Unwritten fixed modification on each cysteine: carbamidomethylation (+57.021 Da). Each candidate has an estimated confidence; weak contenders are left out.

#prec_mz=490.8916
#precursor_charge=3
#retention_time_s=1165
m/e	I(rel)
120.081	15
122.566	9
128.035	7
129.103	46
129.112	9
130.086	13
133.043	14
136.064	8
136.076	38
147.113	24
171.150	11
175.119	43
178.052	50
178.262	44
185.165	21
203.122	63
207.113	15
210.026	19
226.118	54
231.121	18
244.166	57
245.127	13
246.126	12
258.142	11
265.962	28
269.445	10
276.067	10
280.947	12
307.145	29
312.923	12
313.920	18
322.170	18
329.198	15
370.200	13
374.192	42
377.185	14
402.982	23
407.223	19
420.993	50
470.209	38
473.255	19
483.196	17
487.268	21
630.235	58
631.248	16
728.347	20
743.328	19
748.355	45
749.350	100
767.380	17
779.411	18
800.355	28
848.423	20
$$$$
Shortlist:
#1 NKHSGFGLCYCK 99%
Modifications: only the fixed ones | Calculated mass: 1469.6544 Da | Matched intensity: 29% | Cleavages seen: 6 of 11 | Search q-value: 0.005 | Species: Mus musculus | Order taken from the database: N1-F6
Ion assignments: 630.235 = y_4 | 226.118 = b_2-NH3 | 129.103 = y_1-H2O | 470.209 = y_3 | 136.076 = imm(Y) | 307.145 = y_2 | 800.355 = y_6 | 147.113 = y_1 | 728.347 = b_7 | 743.328 = y_5 | 120.081 = imm(F) | 133.043 = imm(C(cam)) | 130.086 = y_1-NH3

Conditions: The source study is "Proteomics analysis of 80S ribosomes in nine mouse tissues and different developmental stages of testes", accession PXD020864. Source species: Mus musculus. The study profiles the protein composition of 80S monosomes purified from nine adult mouse tissues to look for tissue-specific ribosome heterogeneity. It also profiles testes at 1, 2, 3 and 4 weeks after birth to follow ribosome composition during testis development. Conditions of this sample: material: liver; time: adult; extract: 80S ribosome (monosome) proteins. The proteins had been digested by trypsin. Instrument: Orbitrap Fusion Lumos; fragmentation: HCD.